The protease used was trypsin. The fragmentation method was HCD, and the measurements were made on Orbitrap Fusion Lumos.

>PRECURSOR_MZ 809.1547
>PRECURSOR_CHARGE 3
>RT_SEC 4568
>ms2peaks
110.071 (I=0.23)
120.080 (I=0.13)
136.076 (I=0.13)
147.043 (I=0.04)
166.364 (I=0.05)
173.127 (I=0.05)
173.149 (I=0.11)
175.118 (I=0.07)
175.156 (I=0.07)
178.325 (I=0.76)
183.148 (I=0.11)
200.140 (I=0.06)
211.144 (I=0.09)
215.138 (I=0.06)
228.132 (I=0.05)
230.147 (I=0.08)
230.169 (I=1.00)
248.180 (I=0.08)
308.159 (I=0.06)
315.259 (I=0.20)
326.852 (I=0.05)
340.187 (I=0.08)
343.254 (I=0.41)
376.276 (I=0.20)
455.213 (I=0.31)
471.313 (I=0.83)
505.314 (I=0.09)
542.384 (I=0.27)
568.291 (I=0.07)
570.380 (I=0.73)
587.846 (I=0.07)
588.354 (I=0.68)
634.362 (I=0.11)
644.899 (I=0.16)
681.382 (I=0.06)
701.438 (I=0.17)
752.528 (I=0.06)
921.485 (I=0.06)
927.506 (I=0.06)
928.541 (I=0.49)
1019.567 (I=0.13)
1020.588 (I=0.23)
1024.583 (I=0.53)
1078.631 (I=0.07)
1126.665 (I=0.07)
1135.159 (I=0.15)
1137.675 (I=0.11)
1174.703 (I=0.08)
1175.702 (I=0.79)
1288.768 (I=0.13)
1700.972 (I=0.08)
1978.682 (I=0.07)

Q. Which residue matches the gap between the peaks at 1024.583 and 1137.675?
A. Between the peaks lies a gap of 113.092, matching leucine or isoleucine (L/I), for which the residue mass is 113.084.

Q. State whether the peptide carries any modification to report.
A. Yes, the peptide carries a TMT 6/10/11-plex tag on the N-terminus, a TMT 6/10/11-plex tag on K12 and a TMT 6/10/11-plex tag on K15.

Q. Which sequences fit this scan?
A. [+229.1629]-IQVPIEDILPSK[+229.1629]EEK[+229.1629] [0.99]

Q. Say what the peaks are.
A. y1 at 376.28 | y2 at 505.31 | y3 at 634.36 | y6 at 1175.70 | y6++ at 588.35 | y7++ at 644.90 | y8++ at 701.44 | y12++ at 928.54 | b1 at 343.25 | b2 at 471.31 | b3 at 570.38 | b7 at 1024.58 | b8 at 1137.68 | a1 at 315.26 | a3 at 542.38 | PI-CO internal at 183.15 | QV-CO internal at 200.14 | PI internal at 211.14 | QV internal at 228.13 | PIE internal at 340.19 | PIED internal at 455.21 | PIEDIL internal at 681.38 | whole tag at 230.17